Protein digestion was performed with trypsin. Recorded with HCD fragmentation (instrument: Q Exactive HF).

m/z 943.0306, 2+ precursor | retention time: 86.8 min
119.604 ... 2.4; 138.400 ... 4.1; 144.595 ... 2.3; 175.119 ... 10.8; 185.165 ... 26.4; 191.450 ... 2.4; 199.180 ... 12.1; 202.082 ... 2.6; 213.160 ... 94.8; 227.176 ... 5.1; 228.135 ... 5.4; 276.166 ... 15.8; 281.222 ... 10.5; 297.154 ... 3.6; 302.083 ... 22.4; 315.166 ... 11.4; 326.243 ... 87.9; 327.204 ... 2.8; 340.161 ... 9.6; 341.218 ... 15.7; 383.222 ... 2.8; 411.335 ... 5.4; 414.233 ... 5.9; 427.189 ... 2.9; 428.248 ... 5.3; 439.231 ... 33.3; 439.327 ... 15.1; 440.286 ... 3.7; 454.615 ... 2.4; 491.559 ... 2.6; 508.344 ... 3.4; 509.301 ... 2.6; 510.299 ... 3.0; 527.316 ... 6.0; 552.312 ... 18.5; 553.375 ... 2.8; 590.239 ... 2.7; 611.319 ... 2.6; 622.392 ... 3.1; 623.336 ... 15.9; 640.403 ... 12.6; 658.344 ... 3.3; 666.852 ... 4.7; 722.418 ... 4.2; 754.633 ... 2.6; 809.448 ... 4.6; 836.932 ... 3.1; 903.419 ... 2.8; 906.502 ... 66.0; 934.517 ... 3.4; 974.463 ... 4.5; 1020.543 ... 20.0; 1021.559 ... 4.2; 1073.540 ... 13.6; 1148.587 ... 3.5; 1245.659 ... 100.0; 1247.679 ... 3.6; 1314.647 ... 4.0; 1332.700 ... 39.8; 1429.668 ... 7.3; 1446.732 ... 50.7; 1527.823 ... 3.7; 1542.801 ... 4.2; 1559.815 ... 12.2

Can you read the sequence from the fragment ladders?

The precursor at m/z 943.0306 with charge 2+ has a neutral mass of 1884.047 Da.

Start at 19.018 (water plus a proton) and follow the y series from the C-terminus:
y1 175.119: +156.101 = R
y2 276.166: +101.047 = T
y3 439.231: +163.065 = Y
y4 552.312: +113.081 = L/I
y6 722.418: +170.106 = perhaps A + V, or G + L/I (order unknown)
y7 809.448: +87.030 = S
y8 906.502: +97.054 = P
y9 1020.543: +114.041 = N
y11 1245.659: +225.116 = perhaps P + Q (order unknown)
y12 1332.700: +87.041 = S
y13 1446.732: +114.032 = N
y14 1559.815: +113.083 = L/I
Mass difference, last y ion to MH+: 325.24 = unidentified residues

From a start of one proton (1.007), the b ions read from the N-terminal end:
b2 213.160: +212.153 = perhaps L/I + V (order unknown)
b3 326.243: +113.083 = L/I
b4 439.327: +113.084 = L/I
b5 553.375: +114.048 = N
b6 640.403: +87.028 = S

Reading, N- to C-terminus: <gap 212.153>LLNS<gap 225.116>NPS<gap 170.106>LYTR (unresolved stretches are given as masses). L is written for L/I.

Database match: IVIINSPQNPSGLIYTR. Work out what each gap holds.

- IV: calculated 212.152, observed 212.153
- PQ: calculated 225.111, observed 225.116
- GL: calculated 170.106, observed 170.106
The whole peptide comes to 1884.047 Da, against 1884.047 measured.

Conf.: 99%
Labelled peaks:
y1 175.119
a2 185.165
internal II-CO 199.180
internal NS 202.082
b2 213.160
internal II 227.176
internal IN 228.135
y2 276.166
internal INS-H2O 297.154
internal INS 315.166
b3 326.243
internal PQN 340.161
internal IIN 341.218
a4 411.335
internal IINS 428.248
y3 439.231
b4 439.327
internal VIIN 440.286
y4 552.312
b5 553.375
b6-H2O 622.392
y11²⁺ 623.336
b6 640.403
y12²⁺ 666.852
y6 722.418
y7 809.448
y8 906.502
precursor-NH3²⁺ 934.517
y9 1020.543
y11 1245.659
y12 1332.700
y13 1446.732
y14-NH3 1542.801
y14 1559.815